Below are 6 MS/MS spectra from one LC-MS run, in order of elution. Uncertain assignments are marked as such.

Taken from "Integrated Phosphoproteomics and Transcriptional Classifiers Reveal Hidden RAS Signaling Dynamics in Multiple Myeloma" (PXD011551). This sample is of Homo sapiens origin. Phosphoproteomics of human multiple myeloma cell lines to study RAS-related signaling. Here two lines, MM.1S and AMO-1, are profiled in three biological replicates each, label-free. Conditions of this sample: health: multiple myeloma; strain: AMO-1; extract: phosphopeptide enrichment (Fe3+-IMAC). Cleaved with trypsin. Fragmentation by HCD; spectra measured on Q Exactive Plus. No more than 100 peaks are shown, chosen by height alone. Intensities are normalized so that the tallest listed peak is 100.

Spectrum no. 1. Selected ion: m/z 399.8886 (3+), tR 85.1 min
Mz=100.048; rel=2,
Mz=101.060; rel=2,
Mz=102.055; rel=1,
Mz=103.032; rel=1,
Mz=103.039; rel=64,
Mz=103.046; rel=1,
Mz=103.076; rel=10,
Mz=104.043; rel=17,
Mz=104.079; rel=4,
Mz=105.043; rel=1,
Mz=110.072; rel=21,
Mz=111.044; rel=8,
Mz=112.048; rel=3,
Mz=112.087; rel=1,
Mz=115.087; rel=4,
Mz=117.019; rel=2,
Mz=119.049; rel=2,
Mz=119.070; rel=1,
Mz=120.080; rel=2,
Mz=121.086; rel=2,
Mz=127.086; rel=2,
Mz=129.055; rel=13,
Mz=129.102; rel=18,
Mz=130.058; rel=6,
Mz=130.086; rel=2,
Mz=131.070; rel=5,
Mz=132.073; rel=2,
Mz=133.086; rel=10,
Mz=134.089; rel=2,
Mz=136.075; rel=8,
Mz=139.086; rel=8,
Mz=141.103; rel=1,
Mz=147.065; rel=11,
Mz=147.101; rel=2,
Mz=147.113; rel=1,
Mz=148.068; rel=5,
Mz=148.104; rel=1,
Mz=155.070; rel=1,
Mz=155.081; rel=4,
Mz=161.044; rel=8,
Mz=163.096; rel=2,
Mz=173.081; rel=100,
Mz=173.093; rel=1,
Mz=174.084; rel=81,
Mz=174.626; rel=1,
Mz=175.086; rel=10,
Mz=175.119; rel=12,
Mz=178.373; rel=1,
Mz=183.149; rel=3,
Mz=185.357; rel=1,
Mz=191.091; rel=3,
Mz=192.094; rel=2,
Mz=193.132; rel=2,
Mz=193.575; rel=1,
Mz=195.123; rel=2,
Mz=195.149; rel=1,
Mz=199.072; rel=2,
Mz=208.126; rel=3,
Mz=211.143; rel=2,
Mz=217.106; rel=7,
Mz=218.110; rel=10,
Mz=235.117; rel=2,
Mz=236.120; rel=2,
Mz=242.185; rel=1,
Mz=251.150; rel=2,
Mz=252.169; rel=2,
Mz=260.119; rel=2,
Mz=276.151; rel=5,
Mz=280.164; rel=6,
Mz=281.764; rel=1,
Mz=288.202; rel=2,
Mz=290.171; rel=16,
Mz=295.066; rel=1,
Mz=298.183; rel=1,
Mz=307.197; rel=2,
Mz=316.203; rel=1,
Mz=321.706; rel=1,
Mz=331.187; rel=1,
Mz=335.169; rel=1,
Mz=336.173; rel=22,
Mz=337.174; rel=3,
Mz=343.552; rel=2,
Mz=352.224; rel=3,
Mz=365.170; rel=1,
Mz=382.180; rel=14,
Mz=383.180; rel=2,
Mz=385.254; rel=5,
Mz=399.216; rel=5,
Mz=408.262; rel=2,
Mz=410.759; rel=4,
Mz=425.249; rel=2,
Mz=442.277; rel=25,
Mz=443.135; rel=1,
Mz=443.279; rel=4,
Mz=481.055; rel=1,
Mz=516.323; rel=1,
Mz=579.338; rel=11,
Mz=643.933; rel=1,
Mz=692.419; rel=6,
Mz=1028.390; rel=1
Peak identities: 175.119: y1 +R, 288.202: y2 +I, 385.254: y3 +P, 193.132: y3(2+), 442.277: y4 +G, 579.338: y5 +H, 290.171: y5(2+), 692.419: y6 +I, 410.759: y7(2+) +K, 425.249: y4-NH3, 280.164: b3-H3PO4, 408.262: b4-H3PO4, 110.072: immonium H, 112.087: immonium R-NH3, 443.279: y4 iso1
Best candidate: S(ph)PLKIHGPIR (99%)
Measured neutral mass: 1196.644 Da

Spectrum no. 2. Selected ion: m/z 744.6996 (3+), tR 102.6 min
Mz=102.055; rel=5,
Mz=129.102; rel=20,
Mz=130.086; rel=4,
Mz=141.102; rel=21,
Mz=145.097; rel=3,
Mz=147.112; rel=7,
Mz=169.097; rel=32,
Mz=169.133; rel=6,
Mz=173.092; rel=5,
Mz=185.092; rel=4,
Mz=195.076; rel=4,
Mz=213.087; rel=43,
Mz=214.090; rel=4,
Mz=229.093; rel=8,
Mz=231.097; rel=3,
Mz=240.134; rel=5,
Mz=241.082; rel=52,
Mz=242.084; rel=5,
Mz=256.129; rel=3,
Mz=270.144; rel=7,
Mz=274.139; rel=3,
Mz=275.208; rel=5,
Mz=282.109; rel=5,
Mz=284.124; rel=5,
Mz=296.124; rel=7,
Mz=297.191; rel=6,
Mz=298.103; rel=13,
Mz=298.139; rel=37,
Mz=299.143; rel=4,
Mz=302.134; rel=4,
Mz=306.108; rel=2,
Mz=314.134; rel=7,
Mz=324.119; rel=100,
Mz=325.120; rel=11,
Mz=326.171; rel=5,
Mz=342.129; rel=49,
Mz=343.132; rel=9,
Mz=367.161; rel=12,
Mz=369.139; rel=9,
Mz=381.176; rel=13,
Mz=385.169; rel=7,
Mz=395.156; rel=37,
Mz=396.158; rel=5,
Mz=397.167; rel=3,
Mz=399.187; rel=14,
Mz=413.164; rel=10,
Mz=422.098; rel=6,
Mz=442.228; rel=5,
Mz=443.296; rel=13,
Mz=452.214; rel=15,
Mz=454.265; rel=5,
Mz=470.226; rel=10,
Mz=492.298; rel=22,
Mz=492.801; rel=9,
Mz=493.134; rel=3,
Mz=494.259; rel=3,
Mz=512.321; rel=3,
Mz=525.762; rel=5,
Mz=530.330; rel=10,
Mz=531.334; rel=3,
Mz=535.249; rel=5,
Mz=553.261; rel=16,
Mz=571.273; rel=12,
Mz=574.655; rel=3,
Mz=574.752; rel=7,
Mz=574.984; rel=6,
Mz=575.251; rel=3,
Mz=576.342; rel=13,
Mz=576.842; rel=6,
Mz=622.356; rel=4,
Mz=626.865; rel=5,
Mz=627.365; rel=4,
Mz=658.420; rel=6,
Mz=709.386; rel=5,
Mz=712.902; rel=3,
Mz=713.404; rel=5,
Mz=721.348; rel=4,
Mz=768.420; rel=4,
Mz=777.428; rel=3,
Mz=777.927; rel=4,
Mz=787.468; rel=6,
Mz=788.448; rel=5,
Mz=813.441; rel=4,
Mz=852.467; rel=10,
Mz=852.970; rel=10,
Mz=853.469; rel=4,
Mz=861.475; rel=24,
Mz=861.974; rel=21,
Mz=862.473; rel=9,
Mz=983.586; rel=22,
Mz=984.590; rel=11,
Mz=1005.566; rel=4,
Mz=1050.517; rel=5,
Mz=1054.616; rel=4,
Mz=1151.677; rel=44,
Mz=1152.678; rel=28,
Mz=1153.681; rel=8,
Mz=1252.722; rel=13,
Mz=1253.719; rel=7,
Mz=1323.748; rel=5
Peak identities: 147.112: y1 +K, 275.208: y2 +K, 443.296: y4 +PA, 530.330: y5 +S, 658.420: y6 +K, 787.468: y7 +E, 983.586: y9 +PV, 492.298: y9(2+), 1054.616: y10 +A, 1151.677: y11 +P, 576.342: y11(2+), 1252.722: y12 +T, 626.865: y12(2+), 1323.748: y13 +A, 712.902: y14(2+) +T, 777.428: y15(2+) +E, 861.475: y17(2+) +PA, 129.102: y1-H2O, 130.086: y1-NH3, 512.321: y5-H2O, 768.420: y15-H2O(2+), 852.467: y17-H2O(2+), 241.082: b2-H3PO4, 342.129: b3-H3PO4, 422.098: b3-H2O, 413.164: b4-H3PO4, 240.134: internal APA, 256.129: internal SPA, 270.144: internal TAP, 274.139: internal TAT, 284.124: internal ETA-H2O, 297.191: internal PAK, 298.139: internal PAE, 302.134: internal ETA, 326.171: internal PVE, 399.187: internal ETAP, 442.228: internal EKSP, 454.265: internal PVEK, 470.226: internal PAETA, 494.259: internal PAPVE, 571.273: internal PAETAT, 622.356: internal PAPVEK, 102.055: immonium E, 242.084: b2-H3PO4 iso1, 299.143: internal PAE iso1, 343.132: b3-H3PO4 iso1, 492.801: y9(2+) iso1, 531.334: y5 iso1, 576.842: y11(2+) iso1, 627.365: y12(2+) iso1, 713.404: y14(2+) iso1, 777.927: y15(2+) iso1, 852.970: y17-H2O(2+) iso1, 853.469: y17-H2O(2+) iso2, 861.974: y17(2+) iso1, 862.473: y17(2+) iso2, 984.590: y9 iso1, 1152.678: y11 iso1, 1153.681: y11 iso2, 1253.719: y12 iso1
Best candidate: (ac)-S(ph)ETAPAETATPAPVEKSPAKK (95%)
Measured neutral mass: 2231.077 Da

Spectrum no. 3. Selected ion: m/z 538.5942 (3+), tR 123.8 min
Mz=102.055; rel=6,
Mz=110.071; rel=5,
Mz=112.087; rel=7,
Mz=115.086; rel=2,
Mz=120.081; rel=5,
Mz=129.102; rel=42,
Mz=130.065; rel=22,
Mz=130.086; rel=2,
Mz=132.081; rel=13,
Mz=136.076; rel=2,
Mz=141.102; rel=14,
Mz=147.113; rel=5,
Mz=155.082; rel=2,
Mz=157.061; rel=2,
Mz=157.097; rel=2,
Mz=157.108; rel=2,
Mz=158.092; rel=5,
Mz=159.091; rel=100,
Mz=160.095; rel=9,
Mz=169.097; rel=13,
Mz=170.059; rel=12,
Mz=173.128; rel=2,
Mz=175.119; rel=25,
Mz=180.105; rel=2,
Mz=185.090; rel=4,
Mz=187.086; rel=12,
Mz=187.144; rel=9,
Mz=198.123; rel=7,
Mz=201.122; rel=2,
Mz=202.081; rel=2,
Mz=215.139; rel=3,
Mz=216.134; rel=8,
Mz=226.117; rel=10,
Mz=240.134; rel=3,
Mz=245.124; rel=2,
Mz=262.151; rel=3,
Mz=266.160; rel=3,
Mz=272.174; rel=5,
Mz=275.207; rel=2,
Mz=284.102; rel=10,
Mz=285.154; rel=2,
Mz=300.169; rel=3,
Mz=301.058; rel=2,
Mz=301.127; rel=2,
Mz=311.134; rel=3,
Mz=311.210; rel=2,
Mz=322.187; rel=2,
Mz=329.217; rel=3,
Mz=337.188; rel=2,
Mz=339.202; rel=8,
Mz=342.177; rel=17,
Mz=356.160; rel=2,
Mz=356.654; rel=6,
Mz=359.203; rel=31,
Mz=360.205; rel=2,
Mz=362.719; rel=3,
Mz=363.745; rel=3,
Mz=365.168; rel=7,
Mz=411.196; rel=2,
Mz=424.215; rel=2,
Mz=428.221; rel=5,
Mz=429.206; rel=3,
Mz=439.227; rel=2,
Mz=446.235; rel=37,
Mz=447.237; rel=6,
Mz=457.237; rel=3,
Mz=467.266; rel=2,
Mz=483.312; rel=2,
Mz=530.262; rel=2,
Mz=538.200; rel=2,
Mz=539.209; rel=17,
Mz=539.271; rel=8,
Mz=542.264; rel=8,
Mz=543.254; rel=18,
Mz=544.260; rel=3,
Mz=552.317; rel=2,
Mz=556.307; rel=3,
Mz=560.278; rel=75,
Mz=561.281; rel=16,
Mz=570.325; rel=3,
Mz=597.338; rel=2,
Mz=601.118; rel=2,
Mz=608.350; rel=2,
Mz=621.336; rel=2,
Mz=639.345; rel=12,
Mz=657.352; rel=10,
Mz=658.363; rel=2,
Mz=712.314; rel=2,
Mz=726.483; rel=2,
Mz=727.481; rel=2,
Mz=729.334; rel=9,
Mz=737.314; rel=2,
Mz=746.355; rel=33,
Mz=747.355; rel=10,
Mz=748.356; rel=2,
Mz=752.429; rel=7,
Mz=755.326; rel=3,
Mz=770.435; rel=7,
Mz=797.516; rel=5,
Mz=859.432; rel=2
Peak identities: 175.119: y1 +R, 262.151: y2 +S, 359.203: y3 +P, 180.105: y3(2+), 446.235: y4 +S, 560.278: y5 +N, 746.355: y6 +W, 859.432: y7 +L, 201.122: b2 +LS, 329.217: b3 +K, 755.326: b7, 157.108: y1-H2O, 158.092: y1-NH3, 245.124: y2-NH3, 342.177: y3-NH3, 428.221: y4-H2O, 429.206: y4-NH3, 542.264: y5-H2O, 543.254: y5-NH3, 729.334: y6-NH3, 365.168: y6-NH3(2+), 311.210: b3-H2O, 556.307: b6-H3PO4, 657.352: b7-H3PO4, 737.314: b7-H2O, 770.435: b8-H3PO4, 173.128: a2, 157.097: internal SP-CO, 185.090: internal SP, 187.144: internal TL-CO, 198.123: internal SK-H2O, 202.081: internal NS, 215.139: internal TL, 216.134: internal SK, 272.174: internal LW-CO, 300.169: internal LW, 301.127: internal WN, 112.087: immonium R-NH3, 159.091: immonium W, 160.095: immonium W iso1, 360.205: y3 iso1, 447.237: y4 iso1, 544.260: y5-NH3 iso1, 561.281: y5 iso1, 747.355: y6 iso1, 748.356: y6 iso2
Best candidate: LSKSS(ph)ATLWNSPSR (45%) / LSKS(ph)SATLWNSPSR (40%) / LSKSSAT(ph)LWNSPSR (10%)
The fragments leave the site open.
Measured neutral mass: 1612.761 Da

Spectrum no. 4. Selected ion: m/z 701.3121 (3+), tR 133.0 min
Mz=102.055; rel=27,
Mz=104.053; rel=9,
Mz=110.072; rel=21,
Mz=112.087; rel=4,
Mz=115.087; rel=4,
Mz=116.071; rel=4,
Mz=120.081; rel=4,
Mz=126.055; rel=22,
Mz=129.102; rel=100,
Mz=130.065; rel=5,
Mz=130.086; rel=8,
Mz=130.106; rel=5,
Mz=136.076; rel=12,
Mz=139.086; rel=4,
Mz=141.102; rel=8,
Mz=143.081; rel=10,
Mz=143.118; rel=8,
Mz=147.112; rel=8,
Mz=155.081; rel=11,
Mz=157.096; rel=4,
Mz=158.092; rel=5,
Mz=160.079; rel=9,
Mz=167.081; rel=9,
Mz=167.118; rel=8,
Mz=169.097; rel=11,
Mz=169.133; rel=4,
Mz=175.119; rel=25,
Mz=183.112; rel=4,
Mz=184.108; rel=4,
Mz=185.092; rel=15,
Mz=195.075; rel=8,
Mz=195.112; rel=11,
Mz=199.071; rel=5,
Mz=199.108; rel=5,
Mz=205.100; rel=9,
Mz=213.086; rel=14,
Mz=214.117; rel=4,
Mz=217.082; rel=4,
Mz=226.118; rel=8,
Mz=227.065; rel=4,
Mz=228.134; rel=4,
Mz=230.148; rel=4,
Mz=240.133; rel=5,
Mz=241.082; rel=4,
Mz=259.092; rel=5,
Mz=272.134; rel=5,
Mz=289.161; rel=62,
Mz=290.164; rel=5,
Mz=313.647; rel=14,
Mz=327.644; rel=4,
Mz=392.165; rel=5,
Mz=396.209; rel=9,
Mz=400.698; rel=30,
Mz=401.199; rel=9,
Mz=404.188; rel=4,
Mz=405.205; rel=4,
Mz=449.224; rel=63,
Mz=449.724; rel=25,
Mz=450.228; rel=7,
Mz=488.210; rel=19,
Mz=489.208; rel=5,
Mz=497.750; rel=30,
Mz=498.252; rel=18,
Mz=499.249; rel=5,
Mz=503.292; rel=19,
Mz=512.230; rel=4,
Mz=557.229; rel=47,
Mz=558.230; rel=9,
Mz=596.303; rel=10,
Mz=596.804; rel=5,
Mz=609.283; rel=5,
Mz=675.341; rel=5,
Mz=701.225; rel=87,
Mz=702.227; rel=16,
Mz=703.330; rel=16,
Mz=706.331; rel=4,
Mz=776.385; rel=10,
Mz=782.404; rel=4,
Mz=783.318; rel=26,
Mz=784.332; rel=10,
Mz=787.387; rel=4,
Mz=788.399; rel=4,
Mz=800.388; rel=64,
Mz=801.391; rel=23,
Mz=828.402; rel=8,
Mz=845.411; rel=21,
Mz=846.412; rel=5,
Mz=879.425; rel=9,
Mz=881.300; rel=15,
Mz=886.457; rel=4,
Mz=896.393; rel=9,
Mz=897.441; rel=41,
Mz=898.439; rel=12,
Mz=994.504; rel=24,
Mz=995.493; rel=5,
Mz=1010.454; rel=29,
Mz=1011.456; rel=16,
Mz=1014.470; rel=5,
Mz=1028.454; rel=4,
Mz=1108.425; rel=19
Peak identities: 175.119: y1 +R, 289.161: y2 +N, 404.188: y3 +D, 703.330: y6 +GIE, 800.388: y7 +P, 400.698: y7(2+), 897.441: y8 +P, 449.224: y8(2+), 497.750: y9(2+) +P, 488.210: b4, 881.300: b7 +S(ph)PE, 1108.425: b9 +LN, 158.092: y1-NH3, 272.134: y2-NH3, 879.425: y8-H2O, 557.229: b5-H3PO4, 327.644: b6-H3PO4(2+), 783.318: b7-H3PO4, 392.165: b7-H3PO4(2+), 1010.454: b9-H3PO4, 155.081: internal PG, 167.118: internal PP-CO, 195.112: internal PP, 228.134: internal LN, 609.283: internal PPGIED, 102.055: immonium E, 112.087: immonium R-NH3, 290.164: y2 iso1, 401.199: y7(2+) iso1, 449.724: y8(2+) iso1, 450.228: y8(2+) iso2, 489.208: b4 iso1, 498.252: y9(2+) iso1, 558.230: b5-H3PO4 iso1, 801.391: y7 iso1, 898.439: y8 iso1, 1011.456: b9-H3PO4 iso1
Best candidate: SREDS(ph)PELNPPPGIEDNR (98%)
Measured neutral mass: 2100.914 Da

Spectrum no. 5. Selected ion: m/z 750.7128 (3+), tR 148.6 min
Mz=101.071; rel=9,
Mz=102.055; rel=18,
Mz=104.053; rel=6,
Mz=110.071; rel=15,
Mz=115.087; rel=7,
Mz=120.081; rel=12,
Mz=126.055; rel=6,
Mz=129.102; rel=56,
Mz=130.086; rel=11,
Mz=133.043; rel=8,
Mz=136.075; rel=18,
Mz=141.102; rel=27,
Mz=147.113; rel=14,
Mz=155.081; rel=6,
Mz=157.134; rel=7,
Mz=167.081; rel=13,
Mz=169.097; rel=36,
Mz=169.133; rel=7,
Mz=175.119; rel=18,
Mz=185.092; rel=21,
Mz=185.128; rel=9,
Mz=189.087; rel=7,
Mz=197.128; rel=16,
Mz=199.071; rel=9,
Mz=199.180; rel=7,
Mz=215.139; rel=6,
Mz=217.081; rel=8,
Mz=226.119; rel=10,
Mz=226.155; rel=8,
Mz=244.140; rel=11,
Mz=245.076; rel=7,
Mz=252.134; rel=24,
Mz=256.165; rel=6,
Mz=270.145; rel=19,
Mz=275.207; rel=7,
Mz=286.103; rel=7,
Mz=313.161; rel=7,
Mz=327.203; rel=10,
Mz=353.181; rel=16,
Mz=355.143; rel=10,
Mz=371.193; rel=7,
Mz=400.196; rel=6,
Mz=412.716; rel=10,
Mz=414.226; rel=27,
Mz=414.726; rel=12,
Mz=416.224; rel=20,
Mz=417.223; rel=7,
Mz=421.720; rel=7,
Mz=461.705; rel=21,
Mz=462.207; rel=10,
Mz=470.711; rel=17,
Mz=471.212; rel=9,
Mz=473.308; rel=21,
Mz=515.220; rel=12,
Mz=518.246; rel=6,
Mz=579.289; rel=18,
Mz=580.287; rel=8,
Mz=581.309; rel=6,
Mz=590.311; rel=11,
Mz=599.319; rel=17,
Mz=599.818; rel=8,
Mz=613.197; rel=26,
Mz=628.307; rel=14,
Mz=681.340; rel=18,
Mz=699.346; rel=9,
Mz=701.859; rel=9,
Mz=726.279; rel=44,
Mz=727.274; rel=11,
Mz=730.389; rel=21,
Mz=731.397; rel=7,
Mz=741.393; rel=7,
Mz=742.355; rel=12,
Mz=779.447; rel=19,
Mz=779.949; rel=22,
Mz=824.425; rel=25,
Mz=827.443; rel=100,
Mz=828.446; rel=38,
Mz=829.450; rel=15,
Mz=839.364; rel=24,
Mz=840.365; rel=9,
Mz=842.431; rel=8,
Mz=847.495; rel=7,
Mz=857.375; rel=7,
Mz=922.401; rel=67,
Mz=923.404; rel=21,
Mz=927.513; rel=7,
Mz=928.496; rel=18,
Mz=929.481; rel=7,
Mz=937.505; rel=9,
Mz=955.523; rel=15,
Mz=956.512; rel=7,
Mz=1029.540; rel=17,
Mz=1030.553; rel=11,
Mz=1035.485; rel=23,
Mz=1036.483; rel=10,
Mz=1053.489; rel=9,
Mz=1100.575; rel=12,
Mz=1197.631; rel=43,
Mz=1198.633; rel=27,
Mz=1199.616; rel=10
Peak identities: 147.113: y1 +K, 275.207: y2 +K, 473.308: y4 +PT, 730.389: y6 +PC(cam), 827.443: y7 +P, 414.226: y7(2+), 928.496: y8 +T, 1029.540: y9 +T, 1100.575: y10 +A, 1197.631: y11 +P, 599.319: y11(2+), 244.140: b2 +RS, 613.197: b5 +SS(ph)D, 726.279: b6 +L, 839.364: b7 +I, 470.711: b8(2+) +T, 1053.489: b9 +L, 129.102: y1-H2O, 130.086: y1-NH3, 590.311: y11-H2O(2+), 313.161: b3-H2O, 400.196: b4-H3PO4, 515.220: b5-H3PO4, 628.307: b6-H3PO4, 741.393: b7-H3PO4, 842.431: b8-H3PO4, 922.401: b8-H2O, 421.720: b8-H3PO4(2+), 461.705: b8-H2O(2+), 955.523: b9-H3PO4, 1035.485: b9-H2O, 518.246: b9-H2O(2+), 141.102: internal PA-CO, 169.097: internal PA, 197.128: internal IT-H2O, 215.139: internal IT, 252.134: internal PAT-H2O, 270.145: internal PAT, 327.203: internal PTK, 355.143: internal PPC(cam), 371.193: internal PATT, 681.340: internal PPC(cam)PTK, 133.043: immonium C(cam), 414.726: y7(2+) iso1, 462.207: b8-H2O(2+) iso1, 471.212: b8(2+) iso1, 599.818: y11(2+) iso1, 731.397: y6 iso1, 828.446: y7 iso1, 829.450: y7 iso2, 840.365: b7 iso1, 923.404: b8-H2O iso1, 1036.483: b9-H2O iso1, 1198.633: y11 iso1
Best candidate: RSSS(ph)DLITLPATTPPC(cam)PTKK (55%) / RSS(ph)SDLITLPATTPPC(cam)PTKK (35%)
The fragments leave the site open.
Measured neutral mass: 2249.117 Da

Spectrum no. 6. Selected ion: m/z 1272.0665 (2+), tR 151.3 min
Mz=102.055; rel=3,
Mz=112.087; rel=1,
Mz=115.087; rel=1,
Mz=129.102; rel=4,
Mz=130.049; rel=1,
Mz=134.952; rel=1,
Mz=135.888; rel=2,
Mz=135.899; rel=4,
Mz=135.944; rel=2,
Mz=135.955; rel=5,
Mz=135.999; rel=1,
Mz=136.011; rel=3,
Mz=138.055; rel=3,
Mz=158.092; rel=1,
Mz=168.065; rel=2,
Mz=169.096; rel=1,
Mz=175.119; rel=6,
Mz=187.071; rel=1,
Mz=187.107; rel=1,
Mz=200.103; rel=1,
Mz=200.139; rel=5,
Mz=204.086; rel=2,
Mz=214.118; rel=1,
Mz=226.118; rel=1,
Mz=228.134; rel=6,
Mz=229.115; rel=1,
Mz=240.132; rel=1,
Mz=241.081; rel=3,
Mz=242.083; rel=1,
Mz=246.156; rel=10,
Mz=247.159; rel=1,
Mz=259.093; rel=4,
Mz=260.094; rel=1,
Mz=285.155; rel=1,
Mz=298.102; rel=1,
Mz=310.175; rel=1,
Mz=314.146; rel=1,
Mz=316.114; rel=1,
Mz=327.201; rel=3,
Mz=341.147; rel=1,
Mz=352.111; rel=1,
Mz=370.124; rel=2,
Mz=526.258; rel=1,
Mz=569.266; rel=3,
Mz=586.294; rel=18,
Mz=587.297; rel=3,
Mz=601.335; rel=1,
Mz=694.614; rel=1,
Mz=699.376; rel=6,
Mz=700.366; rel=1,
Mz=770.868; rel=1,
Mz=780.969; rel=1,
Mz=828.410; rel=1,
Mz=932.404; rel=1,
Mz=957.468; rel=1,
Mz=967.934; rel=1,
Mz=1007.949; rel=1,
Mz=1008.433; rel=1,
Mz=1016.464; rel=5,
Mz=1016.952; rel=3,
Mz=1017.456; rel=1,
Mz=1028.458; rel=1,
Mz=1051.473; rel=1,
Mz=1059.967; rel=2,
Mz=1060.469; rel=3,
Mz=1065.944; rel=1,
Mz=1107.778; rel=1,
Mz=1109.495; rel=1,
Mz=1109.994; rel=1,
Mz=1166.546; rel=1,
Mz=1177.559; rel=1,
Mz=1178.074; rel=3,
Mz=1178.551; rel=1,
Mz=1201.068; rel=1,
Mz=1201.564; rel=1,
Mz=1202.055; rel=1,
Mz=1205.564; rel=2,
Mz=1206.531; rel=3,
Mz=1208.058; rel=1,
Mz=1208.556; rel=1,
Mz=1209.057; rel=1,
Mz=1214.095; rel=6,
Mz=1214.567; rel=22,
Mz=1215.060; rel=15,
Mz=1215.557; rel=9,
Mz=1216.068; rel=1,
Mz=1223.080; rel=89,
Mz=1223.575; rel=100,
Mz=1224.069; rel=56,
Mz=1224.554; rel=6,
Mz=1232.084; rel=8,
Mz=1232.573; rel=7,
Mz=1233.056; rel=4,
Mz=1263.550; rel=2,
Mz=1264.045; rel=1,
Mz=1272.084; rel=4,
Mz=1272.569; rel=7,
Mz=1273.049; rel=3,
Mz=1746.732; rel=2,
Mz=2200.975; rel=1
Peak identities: 175.119: y1 +R, 246.156: y2 +A, 586.294: y6, 699.376: y7 +I, 828.410: y8 +E, 957.468: y9 +E, 228.134: b2 +NL, 327.201: b3 +V, 158.092: y1-NH3, 569.266: y6-NH3, 770.868: y14-H3PO4(2+), 967.934: y17-H3PO4(2+), 1016.464: y18-H3PO4(2+), 1059.967: y19-H3PO4(2+), 1206.531: y21-NH3(2+), 310.175: b3-NH3, 200.139: a2, 1223.080: precursor-H3PO4(2+), 169.096: internal PA, 187.071: internal GE, 187.107: internal VS, 241.081: internal EE-H2O, 259.093: internal EE, 341.147: internal PGGE, 102.055: immonium E, 112.087: immonium R-NH3, 242.083: internal EE-H2O iso1, 247.159: y2 iso1, 260.094: internal EE iso1, 587.297: y6 iso1, 1060.469: y19-H3PO4(2+) iso1, 1223.575: precursor-H3PO4(2+) iso1, 1224.069: precursor-H3PO4(2+) iso2
Best candidate: NLVSPAYC(cam)TQES(ph)REEIPGGEAR (65%) / NLVS(ph)PAYC(cam)TQESREEIPGGEAR (10%) / NLVSPAYC(cam)T(ph)QESREEIPGGEAR (10%)
The fragments leave the site open.
Measured neutral mass: 2542.118 Da